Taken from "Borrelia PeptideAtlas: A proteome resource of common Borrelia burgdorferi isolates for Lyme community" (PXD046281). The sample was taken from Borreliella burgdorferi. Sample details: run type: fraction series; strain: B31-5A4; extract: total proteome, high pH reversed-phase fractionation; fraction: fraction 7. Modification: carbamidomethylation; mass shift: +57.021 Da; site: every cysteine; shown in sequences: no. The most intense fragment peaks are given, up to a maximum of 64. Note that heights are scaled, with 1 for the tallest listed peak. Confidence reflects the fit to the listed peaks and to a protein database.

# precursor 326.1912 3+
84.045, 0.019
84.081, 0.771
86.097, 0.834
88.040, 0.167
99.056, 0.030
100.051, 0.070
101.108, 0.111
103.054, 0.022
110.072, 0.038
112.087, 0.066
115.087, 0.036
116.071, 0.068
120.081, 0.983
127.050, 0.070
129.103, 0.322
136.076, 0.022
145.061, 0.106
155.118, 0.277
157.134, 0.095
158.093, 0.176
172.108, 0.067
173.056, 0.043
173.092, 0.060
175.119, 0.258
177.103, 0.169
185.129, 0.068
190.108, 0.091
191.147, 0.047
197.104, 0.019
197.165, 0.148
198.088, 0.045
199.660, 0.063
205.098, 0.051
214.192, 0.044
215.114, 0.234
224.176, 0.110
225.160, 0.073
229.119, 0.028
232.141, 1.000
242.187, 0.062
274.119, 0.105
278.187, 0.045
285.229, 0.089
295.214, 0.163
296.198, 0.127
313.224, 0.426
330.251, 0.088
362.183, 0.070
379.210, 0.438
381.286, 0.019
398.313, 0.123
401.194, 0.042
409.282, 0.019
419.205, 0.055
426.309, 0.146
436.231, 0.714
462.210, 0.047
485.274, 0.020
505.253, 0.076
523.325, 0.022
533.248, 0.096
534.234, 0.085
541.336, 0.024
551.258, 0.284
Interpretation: KLAIN[Deamidated]GFGR
Match probability: 0.99
Modified residues: deamidation on N5
Elemental formula: C44H73N13O12
Monoisotopic mass: 975.5502 Da
Precursor mass error: +1.6 ppm
Observed mass: 975.552 Da
Order taken from the database: K1-L2
Assigned peaks:
immonium K-NH3: 84.08
immonium L/I: 86.10
a1: 101.11
immonium R-NH3: 112.09
immonium F: 120.08
int N[Deamidated]G-CO: 145.06
int LA-CO: 157.13
y1-NH3: 158.09
int N[Deamidated]G: 173.06
y1: 175.12
int GF-CO: 177.10
int LA: 185.13
y3^2+: 190.11
int GF: 205.10
a2: 214.19
y2-NH3: 215.11
b2-H2O: 224.18
b2-NH3: 225.16
int IN[Deamidated]: 229.12
y2: 232.14
b2: 242.19
a3: 285.23
b3-H2O: 295.21
b3-NH3: 296.20
b3: 313.22
y3-NH3: 362.18
y3: 379.21
a4: 398.31
b4-NH3: 409.28
y4-NH3: 419.21
b4: 426.31
y4: 436.23
b5-H2O: 523.33
y5-NH3: 534.23
b5: 541.34
y5: 551.26